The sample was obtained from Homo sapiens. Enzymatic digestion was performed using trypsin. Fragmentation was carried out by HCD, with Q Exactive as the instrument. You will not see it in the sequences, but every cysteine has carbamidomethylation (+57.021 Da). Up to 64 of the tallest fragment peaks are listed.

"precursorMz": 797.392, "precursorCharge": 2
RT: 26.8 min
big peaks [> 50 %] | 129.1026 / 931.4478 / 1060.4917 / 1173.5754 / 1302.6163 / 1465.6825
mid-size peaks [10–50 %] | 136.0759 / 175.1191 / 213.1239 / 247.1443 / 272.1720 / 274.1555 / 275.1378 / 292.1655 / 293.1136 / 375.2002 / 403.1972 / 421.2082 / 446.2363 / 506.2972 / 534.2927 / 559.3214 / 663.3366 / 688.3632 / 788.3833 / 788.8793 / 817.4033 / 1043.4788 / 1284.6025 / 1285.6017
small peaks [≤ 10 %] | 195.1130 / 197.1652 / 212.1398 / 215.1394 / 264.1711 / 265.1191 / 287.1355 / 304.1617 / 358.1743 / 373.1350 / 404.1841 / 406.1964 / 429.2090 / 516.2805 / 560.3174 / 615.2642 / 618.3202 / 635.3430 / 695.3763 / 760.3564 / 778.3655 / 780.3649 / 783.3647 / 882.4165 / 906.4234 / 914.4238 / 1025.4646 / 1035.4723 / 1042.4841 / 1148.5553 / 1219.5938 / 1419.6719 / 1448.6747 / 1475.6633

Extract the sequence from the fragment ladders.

Precursor at m/z 797.392 and 2+, hence neutral mass 1592.769 Da.

From a start of water plus a proton (19.018), the y ions read from the C-terminal end:
y1 175.1191: +156.1013 = R
y2 304.1617: +129.0426 = E
y3 375.2002: +71.0385 = A
y4 446.2363: +71.0361 = A
y5 559.3214: +113.0851 = L/I
y6 688.3632: +129.0418 = E
y7 817.4033: +129.0401 = E
y8 931.4478: +114.0445 = N
y9 1060.4917: +129.0439 = E
y10 1173.5754: +113.0837 = L/I
y11 1302.6163: +129.0409 = E
y12 1465.6825: +163.0662 = Y
Taking the last y ion from MH+ leaves 128.09 = K

b ions read from the N-terminal end; the starting point is a proton (1.007):
b2 292.1655: +291.1582 = a gap (could be K + Y, in either order)
b3 421.2082: +129.0427 = E
b4 534.2927: +113.0845 = L/I
b5 663.3366: +129.0439 = E
b7 906.4234: +243.0868 = a gap (could be D + Q, or E + N, or G + W, in either order)
b8 1035.4723: +129.0489 = E
b9 1148.5553: +113.0830 = L/I
b10 1219.5938: +71.0385 = A
b12 1419.6719: +200.0781 = a gap (could be A + E, in either order)
What is left from the last b ion to MH+ less water: 156.09 = R

Answer: the peptide is KYELENEEIAAER, with calculated mass 1592.768 Da. Note that the steps do not separate L from I.

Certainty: 99%
Fragment annotation:
Imm-Y: 136.0759
y1: 175.1191
a2: 264.1711
int. YE-CO: 265.1191
b2-H2O: 274.1555
b2-NH3: 275.1378
y2-NH3: 287.1355
b2: 292.1655
int. YE: 293.1136
y2: 304.1617
y3-NH3: 358.1743
int. ENE: 373.1350
y3: 375.2002
b3-H2O: 403.1972
b3-NH3: 404.1841
int. YEL: 406.1964
b3: 421.2082
y4-NH3: 429.2090
y4: 446.2363
a4: 506.2972
b4-H2O: 516.2805
b4: 534.2927
y5: 559.3214
a5: 635.3430
b5: 663.3366
y6: 688.3632
b6-NH3: 760.3564
prec-H2O++: 788.3833
prec-NH3++: 788.8793
y7: 817.4033
b7: 906.4234
y8-NH3: 914.4238
y8: 931.4478
b8: 1035.4723
y9-H2O: 1042.4841
y9: 1060.4917
b9: 1148.5553
y10: 1173.5754
b10: 1219.5938
y11-H2O: 1284.6025
y11-NH3: 1285.6017
y11: 1302.6163
b12: 1419.6719
y12: 1465.6825